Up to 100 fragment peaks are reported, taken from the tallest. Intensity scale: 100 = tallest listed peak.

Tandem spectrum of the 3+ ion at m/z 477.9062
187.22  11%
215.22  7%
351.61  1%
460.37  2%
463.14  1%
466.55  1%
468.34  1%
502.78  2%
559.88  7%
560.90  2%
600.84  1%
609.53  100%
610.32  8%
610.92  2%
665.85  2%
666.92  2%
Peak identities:
559.88	y9^2
609.53	y10^2 +V
665.85	y11^2 +L
215.22	b2 +TL
187.22	a2
Top hit: TLVNAFLDDMHR
How sure: good
Modified residues: none | Elemental formula: C62H98N18O19S | Calculated monoisotopic mass: 1430.6976 Da | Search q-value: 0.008 | Stretches of unproven order: N4-R12

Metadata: The study's record names Bathymodiolus thermophilus and Bathymodiolus azoricus. Protease used: trypsin. Fragment masses are of low resolution, good to about 0.5 m/z.